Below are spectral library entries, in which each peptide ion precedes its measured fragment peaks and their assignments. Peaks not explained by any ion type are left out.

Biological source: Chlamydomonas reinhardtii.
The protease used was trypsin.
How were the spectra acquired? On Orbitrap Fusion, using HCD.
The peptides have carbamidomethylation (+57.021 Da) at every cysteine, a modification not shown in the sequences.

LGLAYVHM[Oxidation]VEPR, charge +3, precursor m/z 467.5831
110.0712: 31 imm. H
136.0755: 57 imm. Y
143.1177: 29 a2
171.1127: 37 b2
175.1188: 19 y1
242.1497: 37 GLA internal
272.1713: 100 y2
360.6926: 49 y6-CH4SO²⁺
392.6915: 60 y6²⁺
442.2262: 29 y7²⁺
500.2830: 20 y4
523.7577: 46 y8²⁺
559.2764: 46 y9²⁺
583.3199: 42 y5-CH4SO
612.3303: 37 y11-CH4SO²⁺
615.8159: 22 y10²⁺
644.3298: 51 y11²⁺
644.8300: 67 y11²⁺ iso1
647.3170: 29 y5
720.3794: 55 y6-CH4SO
784.3759: 65 y6
819.4447: 23 y7-CH4SO
Reliability: 99%

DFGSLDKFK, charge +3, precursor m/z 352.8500
120.0808: 76 imm. F
129.1023: 46 y1-H2O
130.0862: 16 y1-NH3
147.1126: 22 y1
235.1076: 100 a2
294.1811: 37 y2
325.6965: 16 y5²⁺
357.2133: 8 LDK internal
369.2133: 17 y6²⁺
388.7182: 17 y7-H2O²⁺
391.1975: 18 DKF internal
397.7235: 11 y7²⁺
422.2757: 28 y3
504.2816: 22 LDKF internal
537.3034: 56 y4
650.3870: 11 y5
Reliability: 99%